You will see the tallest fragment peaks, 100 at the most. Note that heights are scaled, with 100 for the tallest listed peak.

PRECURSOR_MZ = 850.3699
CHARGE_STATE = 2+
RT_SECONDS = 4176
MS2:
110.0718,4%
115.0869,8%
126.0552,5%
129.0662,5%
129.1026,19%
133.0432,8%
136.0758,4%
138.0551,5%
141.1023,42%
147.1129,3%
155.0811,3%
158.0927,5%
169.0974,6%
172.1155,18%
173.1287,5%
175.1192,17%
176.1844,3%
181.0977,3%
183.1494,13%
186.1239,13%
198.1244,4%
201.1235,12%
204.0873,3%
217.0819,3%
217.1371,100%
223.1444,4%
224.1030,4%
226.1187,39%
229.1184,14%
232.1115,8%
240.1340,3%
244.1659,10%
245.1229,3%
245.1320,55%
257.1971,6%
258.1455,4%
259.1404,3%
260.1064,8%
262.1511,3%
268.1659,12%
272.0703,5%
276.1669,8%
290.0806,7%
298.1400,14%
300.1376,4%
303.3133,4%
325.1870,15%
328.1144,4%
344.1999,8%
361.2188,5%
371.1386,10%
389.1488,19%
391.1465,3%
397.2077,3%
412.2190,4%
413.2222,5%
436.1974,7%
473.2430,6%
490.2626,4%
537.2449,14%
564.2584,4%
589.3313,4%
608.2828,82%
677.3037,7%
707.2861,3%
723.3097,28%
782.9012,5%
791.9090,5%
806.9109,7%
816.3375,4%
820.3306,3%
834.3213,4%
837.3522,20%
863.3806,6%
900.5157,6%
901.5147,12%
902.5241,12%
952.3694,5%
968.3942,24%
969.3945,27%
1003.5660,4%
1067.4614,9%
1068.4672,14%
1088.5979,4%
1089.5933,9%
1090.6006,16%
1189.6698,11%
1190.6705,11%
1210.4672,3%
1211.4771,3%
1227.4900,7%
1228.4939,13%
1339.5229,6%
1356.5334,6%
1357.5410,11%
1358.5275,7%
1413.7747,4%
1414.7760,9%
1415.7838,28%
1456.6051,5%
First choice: MIVEC[Carbamidomethyl]VMNN[Deamidated]ATC[Carbamidomethyl]TR (prob. 99%)
Modifications: carbamidomethylation on C5, deamidation on N9 and carbamidomethylation on C12
Precursor error: +3.2 ppm
Intensity explained: 44%
Source protein: Fatty acid-binding protein 5 (Fabp5, Q05816)
Protein's organism: Mus musculus
Precursor neutral mass: 1698.725 Da
Residues whose order the peaks leave open: M1-I2
Explained peaks: imm C(cam) (133.0432); y1-NH3 (158.0927); y1 (175.1192); a2 (217.1371); b2 (245.1320); y2-NH3 (259.1404); y2 (276.1669); b3 (344.1999); VEC[Carbamidomethyl]-H2O internal (371.1386); VEC[Carbamidomethyl] internal (389.1488); C[Carbamidomethyl]VM internal (391.1465); y3 (436.1974); b4 (473.2430); y4 (537.2449); y5 (608.2828); y6 (723.3097); y7-NH3 (820.3306); y7 (837.3522); b7 (863.3806); y8 (968.3942); y8 isotope (969.3945); y9 (1067.4614); y10-NH3 (1210.4672); y10-NH3 isotope (1211.4771); y10 (1227.4900); y11 (1356.5334)

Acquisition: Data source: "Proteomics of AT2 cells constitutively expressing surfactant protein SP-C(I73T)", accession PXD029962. The biological material was derived from Mus musculus. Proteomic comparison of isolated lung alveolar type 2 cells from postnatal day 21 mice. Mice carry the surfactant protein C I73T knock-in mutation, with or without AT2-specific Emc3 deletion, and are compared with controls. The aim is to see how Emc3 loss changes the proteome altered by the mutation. The sample: strain: C57BL/6J; material: isolated lung alveolar type 2 cells; genotype: Sftpc I73T knock-in (I73T/CreERT). Protease used: trypsin. Fragmentation: HCD; instrument: Q Exactive HF.